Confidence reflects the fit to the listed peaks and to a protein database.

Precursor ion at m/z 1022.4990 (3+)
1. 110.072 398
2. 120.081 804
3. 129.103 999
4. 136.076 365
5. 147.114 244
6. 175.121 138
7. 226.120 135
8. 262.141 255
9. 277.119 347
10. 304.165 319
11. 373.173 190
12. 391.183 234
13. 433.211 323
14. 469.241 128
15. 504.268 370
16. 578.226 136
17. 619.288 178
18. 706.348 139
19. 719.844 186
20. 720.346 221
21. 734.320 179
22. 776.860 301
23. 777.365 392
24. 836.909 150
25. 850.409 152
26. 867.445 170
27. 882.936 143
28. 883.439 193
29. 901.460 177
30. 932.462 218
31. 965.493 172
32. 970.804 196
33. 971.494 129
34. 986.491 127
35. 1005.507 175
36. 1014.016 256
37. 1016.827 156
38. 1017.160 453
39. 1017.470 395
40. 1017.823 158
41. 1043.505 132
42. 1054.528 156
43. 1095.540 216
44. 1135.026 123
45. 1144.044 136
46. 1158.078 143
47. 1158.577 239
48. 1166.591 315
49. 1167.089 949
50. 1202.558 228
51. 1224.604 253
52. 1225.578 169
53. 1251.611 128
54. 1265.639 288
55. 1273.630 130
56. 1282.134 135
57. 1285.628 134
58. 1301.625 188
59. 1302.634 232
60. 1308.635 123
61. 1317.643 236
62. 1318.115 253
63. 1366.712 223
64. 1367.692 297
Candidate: GVFEWDPQKDVHNFTGLNNSYILEDK (99%)
Share of listed intensity explained: 67% | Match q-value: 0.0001 | From protein: Flagella accessory protein I (flaI, Q6LWN4) | Protein positions: 464-489 | Taxon: Methanococcus maripaludis
Peak annotations: 129.103 = a2 | 120.081 = imm(F) | 1017.160 = parent-NH3^3+i | 110.072 = imm(H) | 777.365 = b13^2+i | 504.268 = y4 | 136.076 = imm(Y) | 277.119 = internal-FE | 433.211 = b4 | 304.165 = b3 | 1166.591 = y20^2 | 776.860 = b13^2 | 1265.639 = y11 | 262.141 = y2 | 147.114 = y1 | 1158.577 = y20-NH3^2+i | 391.183 = y3 | 1302.634 = b11+i | 1202.558 = b10 | 1366.712 = y12 | 720.346 = b12^2+i | 932.462 = y16^2 | 1095.540 = y9 | 883.439 = y15^2+i | 373.173 = y3-H2O | 1301.625 = b11 | 719.844 = b12^2 | 734.320 = b6 | 619.288 = b5 | 867.445 = y7 | 1016.827 = parent-NH3^3 | 850.409 = b14^2 | 1158.078 = y20-NH3^2 | 882.936 = y15^2 | 578.226 = internal-FEWD | 226.120 = internal-PQ | 1273.630 = a11 | 469.241 = internal-DPQK | 1308.635 = y22-NH3^2 | 1135.026 = b20-NH3^2

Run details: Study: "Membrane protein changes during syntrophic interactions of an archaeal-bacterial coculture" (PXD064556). The study covers Nitratidesulfovibrio vulgaris str. Hildenborough and Methanococcus maripaludis S2. Experimental condition: treatment: monoculture; material: whole cells; medium: CCMA medium, anaerobic, 37 °C; time: stationary phase. The protein sample was treated with trypsin for digestion. The mass spectrometer used was Orbitrap Exploris 480, with HCD as the fragmentation method.